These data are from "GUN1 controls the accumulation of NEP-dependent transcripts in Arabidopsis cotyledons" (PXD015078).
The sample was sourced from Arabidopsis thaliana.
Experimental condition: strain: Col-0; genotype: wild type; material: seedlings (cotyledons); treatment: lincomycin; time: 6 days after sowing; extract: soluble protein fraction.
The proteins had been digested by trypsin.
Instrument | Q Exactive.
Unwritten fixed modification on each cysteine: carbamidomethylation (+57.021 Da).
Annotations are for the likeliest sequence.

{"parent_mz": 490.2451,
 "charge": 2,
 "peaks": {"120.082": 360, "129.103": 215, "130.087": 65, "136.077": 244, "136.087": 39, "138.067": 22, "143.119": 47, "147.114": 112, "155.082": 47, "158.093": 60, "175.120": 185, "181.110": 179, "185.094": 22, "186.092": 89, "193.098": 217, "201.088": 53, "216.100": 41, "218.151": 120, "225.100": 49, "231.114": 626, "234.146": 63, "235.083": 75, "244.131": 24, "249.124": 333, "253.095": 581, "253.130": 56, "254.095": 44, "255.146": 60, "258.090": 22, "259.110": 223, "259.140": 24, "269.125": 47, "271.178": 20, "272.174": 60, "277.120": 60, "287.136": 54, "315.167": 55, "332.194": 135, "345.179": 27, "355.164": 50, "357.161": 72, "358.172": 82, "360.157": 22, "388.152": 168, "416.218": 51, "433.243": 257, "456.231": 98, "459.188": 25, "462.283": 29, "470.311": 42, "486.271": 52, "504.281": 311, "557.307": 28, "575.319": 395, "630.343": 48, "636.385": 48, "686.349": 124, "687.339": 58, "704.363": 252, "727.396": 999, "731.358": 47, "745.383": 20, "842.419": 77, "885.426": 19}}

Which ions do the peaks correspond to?
y1 175.120
y2 272.174
y4 470.311
y5 630.343
y6 727.396
y7 842.419
b2 253.095
y1-NH3 158.093
y2-NH3 255.146
b2-H2O 235.083
a2 225.100
internal-PCV 357.161
internal-PCVV 456.231

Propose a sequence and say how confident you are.
HDPCVVPR
Estimated confidence: 0.99

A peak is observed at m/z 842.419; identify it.
m/z 842.419, ion y7, the last 7 residues (DPCVVPR), charge 1+.

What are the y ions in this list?
y1, y2, y4, y5, y6 and y7.

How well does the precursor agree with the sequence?
The calculated value is m/z 490.2425, and the resulting error is +5.2 ppm.

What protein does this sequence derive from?
Chorismate synthase, chloroplastic (EMB1144, P57720), residues 381 to 388 (shared; other genes: 1).